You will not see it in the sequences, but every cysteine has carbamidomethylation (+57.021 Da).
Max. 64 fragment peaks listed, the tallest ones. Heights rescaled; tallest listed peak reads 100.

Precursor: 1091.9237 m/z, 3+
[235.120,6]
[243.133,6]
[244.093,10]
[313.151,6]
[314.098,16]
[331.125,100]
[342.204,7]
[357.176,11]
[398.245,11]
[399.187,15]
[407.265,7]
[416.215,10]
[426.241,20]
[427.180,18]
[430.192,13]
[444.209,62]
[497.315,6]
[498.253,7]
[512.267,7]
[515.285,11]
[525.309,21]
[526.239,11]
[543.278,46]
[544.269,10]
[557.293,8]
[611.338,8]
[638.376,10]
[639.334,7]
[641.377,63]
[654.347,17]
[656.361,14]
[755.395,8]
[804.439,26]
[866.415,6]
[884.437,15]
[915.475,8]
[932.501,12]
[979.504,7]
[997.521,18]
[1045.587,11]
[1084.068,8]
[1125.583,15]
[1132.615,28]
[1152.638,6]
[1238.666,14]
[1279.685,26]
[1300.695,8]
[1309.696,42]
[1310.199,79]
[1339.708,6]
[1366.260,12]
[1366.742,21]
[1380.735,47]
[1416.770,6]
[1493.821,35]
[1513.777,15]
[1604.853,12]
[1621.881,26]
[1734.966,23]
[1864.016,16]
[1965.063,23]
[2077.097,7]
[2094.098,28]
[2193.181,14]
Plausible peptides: {"SNEIVLPASGLVETELQLTFSLQYPHFLK": "almost certain"}
PTMs: none
Chemical formula: C152H237N35O45
Monoisotopic mass: 3272.7333 Da
Explained intensity: 68%
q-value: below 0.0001
Protein's organism: Homo sapiens
Precursor neutral mass: 3272.749 Da
Peak annotations:
[235.120,6] [internal PH]
[243.133,6] [internal EI]
[244.093,10] [internal NE]
[313.151,6] [internal PASG]
[314.098,16] [b3-NH3]
[331.125,100] [b3]
[342.204,7] [internal EIV]
[357.176,11] [internal NEI]
[398.245,11] [none]
[399.187,15] [none]
[407.265,7] [y3]
[416.215,10] [a4]
[426.241,20] [none]
[427.180,18] [b4-NH3]
[430.192,13] [none]
[444.209,62] [b4]
[497.315,6] [none]
[498.253,7] [none]
[512.267,7] [none]
[515.285,11] [a5]
[525.309,21] [none]
[526.239,11] [internal QYPH]
[543.278,46] [b5]
[544.269,10] [none]
[557.293,8] [none]
[611.338,8] [none]
[638.376,10] [none]
[639.334,7] [b6-NH3]
[641.377,63] [y5]
[654.347,17] [none]
[656.361,14] [b6]
[755.395,8] [none]
[804.439,26] [y6]
[866.415,6] [none]
[884.437,15] [none]
[915.475,8] [y7-NH3]
[932.501,12] [y7]
[979.504,7] [none]
[997.521,18] [none]
[1045.587,11] [y8]
[1084.068,8] [none]
[1125.583,15] [none]
[1132.615,28] [y9]
[1152.638,6] [none]
[1238.666,14] [none]
[1279.685,26] [y10]
[1300.695,8] [y23-H2O++]
[1309.696,42] [b13]
[1310.199,79] [none]
[1339.708,6] [none]
[1366.260,12] [y24++]
[1366.742,21] [none]
[1380.735,47] [y11]
[1416.770,6] [none]
[1493.821,35] [y12]
[1513.777,15] [none]
[1604.853,12] [y13-NH3]
[1621.881,26] [y13]
[1734.966,23] [y14]
[1864.016,16] [y15]
[1965.063,23] [y16]
[2077.097,7] [none]
[2094.098,28] [y17]
[2193.181,14] [y18]

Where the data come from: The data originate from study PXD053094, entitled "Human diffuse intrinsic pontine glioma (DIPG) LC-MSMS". Sample: Homo sapiens. Experimental condition: material: anti-Flag immunoprecipitate from whole-cell lysate; extract: Flag affinity pull-down, SDS-PAGE gel bands. The peptides result from digestion with trypsin. Acquisition details: instrument Q Exactive HF, fragmentation HCD.